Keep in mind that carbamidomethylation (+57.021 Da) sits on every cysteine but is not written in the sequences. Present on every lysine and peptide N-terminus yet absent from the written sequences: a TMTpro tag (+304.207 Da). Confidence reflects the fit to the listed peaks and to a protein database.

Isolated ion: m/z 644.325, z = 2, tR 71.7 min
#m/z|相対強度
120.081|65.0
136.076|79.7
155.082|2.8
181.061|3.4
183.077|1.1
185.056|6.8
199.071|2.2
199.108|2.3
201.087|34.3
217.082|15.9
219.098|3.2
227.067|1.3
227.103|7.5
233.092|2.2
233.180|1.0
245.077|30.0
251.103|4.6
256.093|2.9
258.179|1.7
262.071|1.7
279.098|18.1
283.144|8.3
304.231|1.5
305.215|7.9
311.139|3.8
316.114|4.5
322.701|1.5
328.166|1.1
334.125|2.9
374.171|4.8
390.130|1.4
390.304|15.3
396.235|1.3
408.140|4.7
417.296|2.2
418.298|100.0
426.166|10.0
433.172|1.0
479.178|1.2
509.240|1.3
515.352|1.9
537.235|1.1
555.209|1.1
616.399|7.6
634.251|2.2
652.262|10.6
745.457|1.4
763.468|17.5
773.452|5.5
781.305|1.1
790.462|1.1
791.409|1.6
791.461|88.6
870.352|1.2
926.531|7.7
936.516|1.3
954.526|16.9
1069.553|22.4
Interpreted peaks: 120.081 [imm. F] | 136.076 [imm. Y] | 199.108 [PE-CO internal] | 201.087 [y2-H2O] | 217.082 [DE-CO internal] | 219.098 [y2] | 227.067 [DE-H2O internal] | 227.103 [PE internal] | 245.077 [DE internal] | 251.103 [YD-CO internal] | 279.098 [YD internal] | 283.144 [FY-CO internal] | 305.215 [whole tag] | 311.139 [FY internal] | 316.114 [y3-H2O] | 334.125 [y3] | 374.171 [PEF internal] | 390.130 [YDE-H2O internal] | 390.304 [a1] | 408.140 [YDE internal] | 418.298 [b1] | 426.166 [FYD internal] | 479.178 [y4-H2O] | 515.352 [b2] | 537.235 [PEFY internal] | 555.209 [EFYD internal] | 616.399 [a3] | 652.262 [PEFYD internal] | 763.468 [a4] | 773.452 [b4-H2O] | 781.305 [PEFYDE internal] | 791.461 [b4] | 870.352 [y7] | 926.531 [a5] | 936.516 [b5-H2O] | 954.526 [b5] | 1069.553 [b6]
Rank 1: LPEFYDEA, probability 0.95
Modified residues: only the fixed ones | Calculated monoisotopic mass: 1286.6355 Da | Protein match: Ubiquitin-protein ligase E3C (Ube3c, Q80U95) | Species: Mus musculus | Termini: one end was not made by the enzyme

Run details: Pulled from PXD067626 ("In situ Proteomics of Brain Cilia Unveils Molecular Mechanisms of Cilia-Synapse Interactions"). Species of origin: Mus musculus. The sample: extract: streptavidin-enriched biotinylated proteins; fraction: fraction 3. Peptides were produced with trypsin as the protease. Which fragmentation method? HCD.